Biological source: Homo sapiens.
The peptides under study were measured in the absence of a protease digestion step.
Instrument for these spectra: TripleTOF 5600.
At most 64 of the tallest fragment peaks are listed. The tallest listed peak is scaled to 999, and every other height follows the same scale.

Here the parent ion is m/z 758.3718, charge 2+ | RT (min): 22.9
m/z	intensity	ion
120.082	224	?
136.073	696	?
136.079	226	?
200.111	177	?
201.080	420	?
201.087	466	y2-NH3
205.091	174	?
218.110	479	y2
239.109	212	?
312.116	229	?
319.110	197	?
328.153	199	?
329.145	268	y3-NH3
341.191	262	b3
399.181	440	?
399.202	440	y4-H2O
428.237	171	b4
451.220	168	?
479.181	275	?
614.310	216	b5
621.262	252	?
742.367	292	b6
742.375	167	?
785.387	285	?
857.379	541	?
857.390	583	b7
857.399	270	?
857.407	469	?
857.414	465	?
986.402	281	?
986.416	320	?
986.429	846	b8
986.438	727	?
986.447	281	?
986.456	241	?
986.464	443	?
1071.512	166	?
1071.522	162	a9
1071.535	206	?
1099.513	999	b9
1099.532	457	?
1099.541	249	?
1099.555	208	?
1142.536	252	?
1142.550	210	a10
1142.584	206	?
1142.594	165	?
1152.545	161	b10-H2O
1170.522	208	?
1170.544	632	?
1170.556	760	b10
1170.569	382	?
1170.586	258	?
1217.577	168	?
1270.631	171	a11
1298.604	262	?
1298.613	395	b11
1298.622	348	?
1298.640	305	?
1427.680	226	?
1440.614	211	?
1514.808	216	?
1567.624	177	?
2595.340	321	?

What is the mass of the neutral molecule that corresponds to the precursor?
1514.729 Da, which is the difference m/z − 1.00728 multiplied by 2.

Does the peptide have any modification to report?
Yes, the following: acetylation on the N-terminus.

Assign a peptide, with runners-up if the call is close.
(ac)-AARSWQDELAQQA
Posterior probability: 0.99

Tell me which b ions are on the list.
b3, b4, b5, b6, b7, b8, b9, b10 and b11.